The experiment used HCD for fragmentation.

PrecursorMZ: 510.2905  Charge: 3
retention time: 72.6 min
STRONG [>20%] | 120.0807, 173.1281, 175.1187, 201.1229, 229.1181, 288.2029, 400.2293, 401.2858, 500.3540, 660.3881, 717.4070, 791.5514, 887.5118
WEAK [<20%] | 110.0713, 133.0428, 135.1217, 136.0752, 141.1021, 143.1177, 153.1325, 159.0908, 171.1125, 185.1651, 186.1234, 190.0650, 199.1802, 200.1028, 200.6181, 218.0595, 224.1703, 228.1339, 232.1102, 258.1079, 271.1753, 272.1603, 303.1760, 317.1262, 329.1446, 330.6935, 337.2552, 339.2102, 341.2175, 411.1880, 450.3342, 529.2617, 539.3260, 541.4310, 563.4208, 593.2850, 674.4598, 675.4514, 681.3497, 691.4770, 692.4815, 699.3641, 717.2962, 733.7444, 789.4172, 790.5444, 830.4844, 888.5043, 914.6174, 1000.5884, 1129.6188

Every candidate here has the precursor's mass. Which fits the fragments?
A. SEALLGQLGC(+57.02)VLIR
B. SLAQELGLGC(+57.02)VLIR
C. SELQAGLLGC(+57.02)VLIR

(B)

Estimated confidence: almost certain, 99%
Marked peaks: 201.1229 (b2) | 717.4070 (y6) | 173.1281 (a2) | 500.3540 (y4) | 401.2858 (y3) | 660.3881 (y5) | 887.5118 (y8) | 175.1187 (y1) | 288.2029 (y2) | 133.0428 (imm C(cam)) | 699.3641 (b7) | 200.1028 (internal AQ) | 143.1177 (internal LG-CO) | 228.1339 (internal GLG) | 529.2617 (b5) | 329.1446 (internal AQE) | 830.4844 (y7) | 218.0595 (internal GC(+57.02)) | 1000.5884 (y9) | 272.1603 (b3) | 681.3497 (b7-H2O) | 171.1125 (internal LG) | 341.2175 (internal LGLG) | 190.0650 (internal GC(+57.02)-CO) | 271.1753 (y2-NH3) | 258.1079 (internal QE) | 317.1262 (internal GC(+57.02)V) | 330.6935 (y5^2)